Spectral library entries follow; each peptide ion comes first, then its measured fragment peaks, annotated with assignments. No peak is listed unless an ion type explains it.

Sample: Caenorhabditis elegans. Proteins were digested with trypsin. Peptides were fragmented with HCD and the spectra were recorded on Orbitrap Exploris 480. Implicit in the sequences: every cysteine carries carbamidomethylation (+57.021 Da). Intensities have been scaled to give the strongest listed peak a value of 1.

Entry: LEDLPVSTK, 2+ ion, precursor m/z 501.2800
129.101	0.24 "y1-H2O"
130.086	0.10 "y1-NH3"
147.112	0.25 "y1"
169.133	0.06 "int(PV-CO)"
197.127	0.16 "int(PV)"
201.121	0.06 "int(DL-CO)"
215.138	0.89 "a2"
229.118	0.04 "int(DL)"
243.133	0.41 "b2"
245.075	0.08 "int(ED)"
248.159	0.08 "y2"
266.156	0.06 "y5^2"
284.158	0.08 "int(PVS)"
326.169	0.09 "int(DLP)"
335.190	0.31 "y3"
358.159	0.49 "b3"
434.260	0.06 "y4"
513.302	0.06 "y5-H2O"
531.311	0.96 "y5"
644.394	0.28 "y6"
759.420	1.00 "y7"
870.449	0.13 "y8-H2O"
888.460	0.56 "y8"
Confidence: 0.99

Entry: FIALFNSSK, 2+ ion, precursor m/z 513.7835
120.080	1.00 "imm(F)"
129.102	0.20 "y1-H2O"
130.086	0.14 "y1-NH3"
147.112	0.23 "y1"
157.133	0.09 "int(IA-CO)"
185.129	0.05 "int(IA)"
233.164	0.76 "a2"
261.158	0.24 "b2"
262.119	0.03 "int(FN)"
298.212	0.04 "int(IAL)"
321.176	0.08 "y3"
332.196	0.09 "b3"
418.191	0.03 "y4-NH3"
435.220	0.10 "y4"
505.274	0.04 "prec-NH3^2"
582.285	0.20 "y5"
695.368	0.13 "y6"
749.383	0.05 "y7-NH3"
766.404	0.63 "y7"
879.497	0.04 "y8"
Confidence: 0.99

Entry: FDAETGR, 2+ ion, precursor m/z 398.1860
120.080	1.00 "imm(F)"
175.119	0.07 "y1"
235.108	0.17 "a2"
263.102	0.20 "b2"
316.157	0.05 "y3-NH3"
333.186	0.17 "y3"
462.228	0.14 "y4"
533.265	0.51 "y5"
630.279	0.06 "y6-H2O"
648.288	0.45 "y6"
Confidence: 0.98

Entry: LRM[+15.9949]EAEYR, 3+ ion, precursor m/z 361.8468
136.075	1.00 "imm(Y)"
158.091	0.06 "y1-NH3"
175.118	0.27 "y1"
253.165	0.05 "b2-NH3"
270.191	0.04 "b2"
338.180	0.17 "y2"
449.211	0.06 "y3-H2O"
467.218	0.15 "y3"
538.261	0.04 "y4"
546.270	0.07 "b4"
Confidence: 0.98